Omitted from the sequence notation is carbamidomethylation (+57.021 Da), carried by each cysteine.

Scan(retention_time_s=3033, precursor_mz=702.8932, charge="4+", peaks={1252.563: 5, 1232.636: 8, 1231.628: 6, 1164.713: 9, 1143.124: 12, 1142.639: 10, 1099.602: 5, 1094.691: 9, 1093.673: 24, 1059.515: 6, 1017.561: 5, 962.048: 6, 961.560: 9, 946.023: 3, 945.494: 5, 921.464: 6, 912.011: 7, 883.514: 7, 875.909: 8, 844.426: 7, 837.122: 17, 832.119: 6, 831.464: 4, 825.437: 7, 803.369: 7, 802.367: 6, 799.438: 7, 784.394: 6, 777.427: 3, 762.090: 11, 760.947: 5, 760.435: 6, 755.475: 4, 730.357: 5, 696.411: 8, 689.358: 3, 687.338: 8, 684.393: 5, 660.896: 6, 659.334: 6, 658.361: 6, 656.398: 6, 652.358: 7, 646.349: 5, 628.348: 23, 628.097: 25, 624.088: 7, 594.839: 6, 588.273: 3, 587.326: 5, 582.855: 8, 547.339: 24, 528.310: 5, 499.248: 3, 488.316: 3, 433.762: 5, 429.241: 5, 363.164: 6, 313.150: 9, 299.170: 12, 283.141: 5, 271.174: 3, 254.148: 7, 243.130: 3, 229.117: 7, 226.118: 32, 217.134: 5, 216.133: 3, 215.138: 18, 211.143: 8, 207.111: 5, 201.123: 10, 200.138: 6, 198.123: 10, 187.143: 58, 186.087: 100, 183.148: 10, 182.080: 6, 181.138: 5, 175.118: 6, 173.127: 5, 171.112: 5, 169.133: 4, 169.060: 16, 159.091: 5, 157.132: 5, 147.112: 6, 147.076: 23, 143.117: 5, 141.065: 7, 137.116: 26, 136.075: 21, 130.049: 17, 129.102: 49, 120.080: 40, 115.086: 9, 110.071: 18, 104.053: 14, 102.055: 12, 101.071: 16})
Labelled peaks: y1 147.11; y4 429.24; y5 528.31; y6 656.40; y7 755.48; y8 883.51; y10 1093.67; y10^2+ 547.34; y11 1164.71; y11^2+ 582.86; y13^2+ 660.90; y14^2+ 696.41; y18^2+ 912.01; y19^2+ 961.56; y22^2+ 1142.64; y22^3+ 762.09; y24^3+ 837.12; y24^4+ 628.10; b2 186.09; b3 299.17; y1-18 129.10; y8-17^2+ 433.76; b2-17 169.06; a3 271.17; int QGP 283.14; int PQS 313.15; int QSF 363.16; int PQSFQ 588.27; int PQSFQV 687.34; imm Q 101.07; imm F 120.08; y24^4+ isotope 628.35
Putative peptide: ANLPQSFQVDTSKAGVAPLQVKVQGPK as its M+1 isotope (likely); alternatively ANLPQSFQ(deam)VDTSKAGVAPLQVKVQGPK (unlikely)
Protein's organism: Homo sapiens
Measured neutral mass: 2807.544 Da (M+1 peak)

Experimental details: The biological source of the sample is Homo sapiens. Proteolysis was carried out with trypsin. Tandem mass spectra were obtained by HCD.